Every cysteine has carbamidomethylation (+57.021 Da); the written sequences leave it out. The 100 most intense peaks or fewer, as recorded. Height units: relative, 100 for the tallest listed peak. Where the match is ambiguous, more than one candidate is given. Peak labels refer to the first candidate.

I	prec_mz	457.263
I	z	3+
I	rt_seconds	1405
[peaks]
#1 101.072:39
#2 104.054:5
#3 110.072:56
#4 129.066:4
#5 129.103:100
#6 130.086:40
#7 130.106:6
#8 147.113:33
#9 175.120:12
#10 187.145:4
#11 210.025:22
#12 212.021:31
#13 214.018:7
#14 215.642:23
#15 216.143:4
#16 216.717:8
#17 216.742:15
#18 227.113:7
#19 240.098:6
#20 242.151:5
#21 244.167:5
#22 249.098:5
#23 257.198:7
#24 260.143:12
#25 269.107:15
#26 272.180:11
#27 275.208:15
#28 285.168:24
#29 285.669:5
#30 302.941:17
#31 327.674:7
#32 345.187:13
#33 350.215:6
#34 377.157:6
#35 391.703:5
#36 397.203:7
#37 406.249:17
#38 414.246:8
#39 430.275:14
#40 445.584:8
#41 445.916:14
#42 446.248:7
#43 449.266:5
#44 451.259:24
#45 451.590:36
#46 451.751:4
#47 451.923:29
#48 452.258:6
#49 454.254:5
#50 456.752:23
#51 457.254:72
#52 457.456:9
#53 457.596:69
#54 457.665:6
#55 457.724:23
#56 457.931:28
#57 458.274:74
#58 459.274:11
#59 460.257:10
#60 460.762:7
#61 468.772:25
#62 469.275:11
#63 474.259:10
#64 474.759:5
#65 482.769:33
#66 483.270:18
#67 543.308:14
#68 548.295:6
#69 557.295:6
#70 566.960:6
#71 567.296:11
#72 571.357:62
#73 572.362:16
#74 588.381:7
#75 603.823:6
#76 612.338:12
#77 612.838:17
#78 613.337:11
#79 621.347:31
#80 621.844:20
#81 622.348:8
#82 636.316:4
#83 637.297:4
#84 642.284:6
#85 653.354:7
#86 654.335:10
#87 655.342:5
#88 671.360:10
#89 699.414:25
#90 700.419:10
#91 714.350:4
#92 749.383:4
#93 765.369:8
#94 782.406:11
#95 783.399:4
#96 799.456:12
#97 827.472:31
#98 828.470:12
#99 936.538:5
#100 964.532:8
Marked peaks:
ion	m/z
y_1+	147.113
y_2+	275.208
y_3+	406.249
y_4+	543.308
y_5+	671.360
b_3+	345.187
b_5+	571.357
b_6+	699.414
b_6++	350.215
b_7+	827.472
b_7++	414.246
b_8+	964.532
b_8++	482.769
b_9++	548.295
b_10++	612.338
y_1-H2O+	129.103
y_1-NH3+	130.086
y_2-H2O+	257.198
y_5-NH3+	654.335
y_5-NH3++	327.674
y_6-NH3+	782.406
y_6-NH3++	391.703
b_2-NH3+	227.113
b_8-NH3++	474.259
b_10-NH3++	603.823
a_8+	936.538
prec-H2O+++	451.259
prec-NH3+++	451.590
int. LQ	242.151
int. MK	260.143
int. HM	269.107
int. HMK	397.203
immonium Q	101.072
immonium M	104.054
immonium H	110.072
y_1-H2O+ isotope	130.106
prec-NH3+++ isotope	451.923
prec-NH3+++ 2nd isotope	452.258
b_8-NH3++ isotope	474.759
b_8++ isotope	483.270
b_5+ isotope	572.362
b_10++ isotope	612.838
b_10++ 2nd isotope	613.337
y_5-NH3+ isotope	655.342
b_6+ isotope	700.419
b_7+ isotope	828.470
Proposed peptide: SRTILQQHMKK (very high, 99%)
Protein: Histone acetyltransferase KAT6A (KAT6A, Q92794)
Location: 549-559
Taxon: Homo sapiens
Observed mass: 1368.767 Da

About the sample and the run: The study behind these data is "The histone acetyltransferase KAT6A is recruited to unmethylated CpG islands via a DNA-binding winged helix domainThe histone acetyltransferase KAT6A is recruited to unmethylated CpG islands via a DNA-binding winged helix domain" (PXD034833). Sampled organism(s): Homo sapiens. Conditions of this sample: strain: HEK293; material: cells; extract: FLAG immunoprecipitation. The digest was prepared with trypsin. Which instrument and fragmentation? Q Exactive HF and HCD.